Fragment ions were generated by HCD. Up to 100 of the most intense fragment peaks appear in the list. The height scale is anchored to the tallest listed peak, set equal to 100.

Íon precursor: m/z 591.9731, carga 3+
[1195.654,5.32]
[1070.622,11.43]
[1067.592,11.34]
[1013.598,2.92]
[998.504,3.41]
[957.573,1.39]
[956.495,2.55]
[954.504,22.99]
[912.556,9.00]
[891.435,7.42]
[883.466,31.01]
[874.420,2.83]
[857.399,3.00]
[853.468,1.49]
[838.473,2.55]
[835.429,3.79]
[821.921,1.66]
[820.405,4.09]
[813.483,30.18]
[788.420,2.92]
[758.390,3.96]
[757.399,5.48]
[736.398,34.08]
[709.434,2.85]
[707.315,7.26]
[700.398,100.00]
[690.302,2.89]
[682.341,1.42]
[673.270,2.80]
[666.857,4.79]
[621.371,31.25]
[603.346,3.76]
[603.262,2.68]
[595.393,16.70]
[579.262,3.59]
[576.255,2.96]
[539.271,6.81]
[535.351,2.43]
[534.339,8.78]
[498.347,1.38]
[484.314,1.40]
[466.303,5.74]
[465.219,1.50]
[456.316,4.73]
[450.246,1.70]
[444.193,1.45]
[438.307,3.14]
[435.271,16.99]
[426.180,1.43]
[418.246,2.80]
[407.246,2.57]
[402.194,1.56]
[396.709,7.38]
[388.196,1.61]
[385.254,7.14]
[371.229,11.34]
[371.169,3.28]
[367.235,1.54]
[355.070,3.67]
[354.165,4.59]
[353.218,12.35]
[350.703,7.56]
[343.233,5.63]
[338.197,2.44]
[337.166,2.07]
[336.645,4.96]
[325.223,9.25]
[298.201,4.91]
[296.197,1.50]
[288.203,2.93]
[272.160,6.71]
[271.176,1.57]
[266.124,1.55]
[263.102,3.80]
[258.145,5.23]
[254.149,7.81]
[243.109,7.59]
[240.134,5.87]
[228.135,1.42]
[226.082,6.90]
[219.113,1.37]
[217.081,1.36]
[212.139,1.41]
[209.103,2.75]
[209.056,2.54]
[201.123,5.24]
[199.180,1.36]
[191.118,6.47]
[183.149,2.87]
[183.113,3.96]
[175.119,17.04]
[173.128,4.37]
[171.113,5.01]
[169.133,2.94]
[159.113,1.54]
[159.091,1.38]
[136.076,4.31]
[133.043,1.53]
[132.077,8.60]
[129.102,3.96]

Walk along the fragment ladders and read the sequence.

The 3+ precursor at m/z 591.9731 corresponds to a neutral mass of 1772.897 Da.

y series read C-terminus first; origin at water plus a proton (19.018):
y1 175.119: +156.101 = R
y2 288.203: +113.084 = L/I
y3 435.271: +147.068 = F
y4 534.339: +99.068 = V
y5 621.371: +87.032 = S
y6 736.398: +115.027 = D
y7 883.466: +147.068 = F
y8 954.504: +71.038 = A
y9 1067.592: +113.088 = L/I
y10 1195.654: +128.062 = Q
Subtract the last y ion from the whole peptide (MH+): 578.25 = an unresolved gap

Starting from a proton (1.007), the b series reads from the N-terminus:
b2 243.109: +242.102 = tentatively N + Q, order unknown
b3 371.169: +128.060 = Q
b5 579.262: +208.093 = tentatively A + H, order unknown
b6 707.315: +128.053 = Q
b7 820.405: +113.090 = L/I
b8 891.435: +71.030 = A

From these steps alone: [gap 242.102]Q[gap 208.093]QLAFDSVFLR. L = Leu or Ile.

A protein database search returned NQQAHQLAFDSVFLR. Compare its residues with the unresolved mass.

242.102 = NQ (calculated 242.102)
208.093 = AH (calculated 208.096)
The whole peptide comes to 1772.896 Da, against 1772.897 measured.

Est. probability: 0.99
What each peak is: [(736.398, "y6"), (621.371, "y5"), (883.466, "y7"), (954.504, "y8"), (175.119, "y1"), (435.271, "y3"), (1067.592, "y9"), (534.339, "y4"), (243.109, "b2"), (891.435, "b8"), (707.315, "b6"), (226.082, "b2-NH3"), (757.399, "y13-H2O 2+"), (1195.654, "y10"), (666.857, "y11 2+"), (354.165, "b6 2+"), (820.405, "b7"), (579.262, "b5"), (371.169, "b3"), (288.203, "y2"), (690.302, "b6-NH3"), (874.420, "b8-NH3"), (418.246, "y3-NH3"), (450.246, "internal AHQL"), (821.921, "y14-NH3 2+"), (271.176, "y2-NH3"), (402.194, "b7-NH3 2+"), (465.219, "internal QQAH")]